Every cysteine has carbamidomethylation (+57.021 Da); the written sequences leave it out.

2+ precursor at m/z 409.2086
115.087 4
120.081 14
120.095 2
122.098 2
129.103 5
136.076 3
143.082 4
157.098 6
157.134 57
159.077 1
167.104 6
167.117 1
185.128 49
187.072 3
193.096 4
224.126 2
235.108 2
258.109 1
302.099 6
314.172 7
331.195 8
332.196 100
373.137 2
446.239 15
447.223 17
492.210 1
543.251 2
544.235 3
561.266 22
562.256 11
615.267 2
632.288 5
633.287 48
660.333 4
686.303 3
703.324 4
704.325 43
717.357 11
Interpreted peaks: y2 332.196; y3 447.223; y4 562.256; y6 704.325; b2 185.128; b6 633.287; y4-H2O 544.235; b2-H2O 167.117; a2 157.134; internal AA-CO 115.087; internal AA 143.082; internal AD-CO 159.077; internal AD 187.072; internal AAD 258.109; internal ADD 302.099; internal AADD 373.137; immonium F 120.081
Candidate: LAADDFR(+10.01)
Confidence: confident
PTMs: a heavy SILAC label on R7 | Molecular formula: C29[13C]6H54N6[15N]4O12 | Theoretical neutral mass: 816.4005 Da | Precursor error: +2.6 ppm | Explained intensity: 75% | Cleavages seen: 6 of 6 | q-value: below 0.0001 | Observed mass: 816.403 Da

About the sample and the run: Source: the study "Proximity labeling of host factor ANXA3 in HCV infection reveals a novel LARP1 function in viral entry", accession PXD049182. Sample details: organism: Homo sapiens; hepatitis C virus; strain: Huh7.5; material: cell lysate streptavidin pull-down; extract: biotinylated proteins, streptavidin enrichment, in-gel trypsin digest. The digestion used trypsin. The fragmentation method was HCD, and the measurements were made on Q Exactive.